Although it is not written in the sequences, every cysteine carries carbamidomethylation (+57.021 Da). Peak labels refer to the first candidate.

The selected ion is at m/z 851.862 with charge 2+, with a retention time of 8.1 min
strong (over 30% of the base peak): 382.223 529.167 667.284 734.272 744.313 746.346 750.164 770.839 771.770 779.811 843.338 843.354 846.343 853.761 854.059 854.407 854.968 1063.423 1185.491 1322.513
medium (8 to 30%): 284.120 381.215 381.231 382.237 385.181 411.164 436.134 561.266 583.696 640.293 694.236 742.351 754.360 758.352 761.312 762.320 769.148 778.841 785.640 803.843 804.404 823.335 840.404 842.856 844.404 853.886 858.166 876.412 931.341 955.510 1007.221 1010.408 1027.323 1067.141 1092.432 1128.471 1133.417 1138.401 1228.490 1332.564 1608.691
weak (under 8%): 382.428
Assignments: 381.231 y3+ +PHK, 640.293 y6+ +SGD, 754.360 y7+ +N, 1128.471 y11+, 1185.491 y12+ +G, 1332.564 y13+ +F, 284.120 b3+ +PGE, 761.312 b8+, 1063.423 b11+ +TSN, 1322.513 b14+ +SGD, 1133.417 b12-NH3+, 842.856 p-H2O++, 843.354 p-NH3++
Proposed peptide: PGESFGGETSNSGDPHK [0.99]
PTMs: none | Monoisotopic mass: 1701.7231 Da | Cleavages seen: 8 of 16 | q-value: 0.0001

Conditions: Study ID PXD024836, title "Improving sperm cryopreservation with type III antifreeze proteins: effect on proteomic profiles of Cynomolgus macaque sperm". Protease used: trypsin. Data acquired on timsTOF Pro.